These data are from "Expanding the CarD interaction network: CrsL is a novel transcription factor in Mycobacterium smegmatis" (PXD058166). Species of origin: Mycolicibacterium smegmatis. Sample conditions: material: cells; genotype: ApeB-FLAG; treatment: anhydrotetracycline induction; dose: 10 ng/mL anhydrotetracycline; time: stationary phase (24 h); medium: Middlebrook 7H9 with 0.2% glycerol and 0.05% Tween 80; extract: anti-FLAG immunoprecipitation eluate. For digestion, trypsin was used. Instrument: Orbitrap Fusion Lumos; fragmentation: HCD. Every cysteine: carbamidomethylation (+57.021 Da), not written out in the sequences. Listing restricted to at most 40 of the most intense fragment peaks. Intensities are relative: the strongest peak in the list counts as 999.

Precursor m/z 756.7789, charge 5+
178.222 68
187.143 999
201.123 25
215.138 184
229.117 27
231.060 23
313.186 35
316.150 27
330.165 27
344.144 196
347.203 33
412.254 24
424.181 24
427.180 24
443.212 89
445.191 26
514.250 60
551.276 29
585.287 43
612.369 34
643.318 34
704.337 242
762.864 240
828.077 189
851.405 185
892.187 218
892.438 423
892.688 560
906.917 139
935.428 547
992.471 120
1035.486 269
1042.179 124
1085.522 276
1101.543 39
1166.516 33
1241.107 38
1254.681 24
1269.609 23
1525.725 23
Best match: TIDDLVAAWKADPSKVSIGGGSSPGGPDHLFPMETAR (very likely, 90%)
Mass error: -1.2 ppm
Share of listed intensity explained: 61%
Bonds covered: 12 of 36
Measured neutral mass: 3778.858 Da
Order not shown by the fragments: T1-I2, L5-D12, P13-V16, S17-I18, G20-S23, P24-D28, H29-L30, P32-E34, T35-R37
Labelled peaks:
ion	m/z
a2	187.143
SI internal	201.123
b2	215.138
ID internal	229.117
DD internal	231.060
PSK internal	313.186
b3	330.165
IDD internal	344.144
y3	347.203
PSKV internal	412.254
PGGPD internal	424.181
b4-18	427.180
DDLV internal	443.212
b4	445.191
y9^2+	551.276
PSKVSI internal	612.369
y6	704.337
y14^2+	762.864
y7	851.405
y18^2+	906.917
y19^2+	935.428
y21^2+	1035.486
y9	1101.543
y25^2+	1241.107